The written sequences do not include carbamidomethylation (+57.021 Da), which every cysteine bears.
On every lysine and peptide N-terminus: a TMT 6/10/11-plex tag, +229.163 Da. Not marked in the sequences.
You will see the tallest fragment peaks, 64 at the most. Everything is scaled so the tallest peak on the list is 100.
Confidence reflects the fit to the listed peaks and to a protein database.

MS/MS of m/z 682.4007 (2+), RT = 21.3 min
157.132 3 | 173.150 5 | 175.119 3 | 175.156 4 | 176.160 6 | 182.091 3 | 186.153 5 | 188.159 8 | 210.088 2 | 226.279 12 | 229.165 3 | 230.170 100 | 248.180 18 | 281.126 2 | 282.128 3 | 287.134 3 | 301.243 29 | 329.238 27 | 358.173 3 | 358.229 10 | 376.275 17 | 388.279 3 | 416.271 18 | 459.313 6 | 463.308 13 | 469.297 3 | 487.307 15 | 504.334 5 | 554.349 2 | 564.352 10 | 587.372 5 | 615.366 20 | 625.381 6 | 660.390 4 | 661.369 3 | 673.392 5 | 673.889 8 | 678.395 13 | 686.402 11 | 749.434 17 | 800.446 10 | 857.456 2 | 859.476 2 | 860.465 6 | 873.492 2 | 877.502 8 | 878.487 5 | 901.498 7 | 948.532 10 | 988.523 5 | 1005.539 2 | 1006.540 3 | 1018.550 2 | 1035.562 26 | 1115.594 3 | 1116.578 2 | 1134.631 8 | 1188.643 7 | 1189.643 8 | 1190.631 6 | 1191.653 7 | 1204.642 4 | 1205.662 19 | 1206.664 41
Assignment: VSAQANTSK
Est. probability: 0.99
Mods: only the fixed ones; Calculated mass: 1362.7873 Da; Mass error: -0.3 ppm; Share of listed intensity explained: 64%; Neutral mass: 1362.787 Da
Peak annotations: 230.170: whole tag, 287.134: int SAQ, 301.243: a1, 329.238: b1, 358.173: int SAQA, 376.275: y1, 388.279: a2, 416.271: b2, 459.313: a3, 463.308: y2, 469.297: b3-H2O, 487.307: b3, 564.352: y3, 587.372: a4, 615.366: b4, 660.390: y4-H2O, 661.369: y4-NH3, 673.392: prec-H2O++, 673.889: prec-NH3++, 678.395: y4, 686.402: b5, 749.434: y5, 800.446: b6, 859.476: y6-H2O, 860.465: y6-NH3, 873.492: a7, 901.498: b7, 948.532: y7, 988.523: b8, 1035.562: y8

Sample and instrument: The sample derives from Homo sapiens. Recorded for this sample: strain: SaOS-2; material: osteosarcoma cells; tmt mix: MST4 overexpression and empty vector control, three replicates each. Proteolysis was carried out with trypsin. Fragmentation by HCD; spectra measured on Orbitrap Fusion.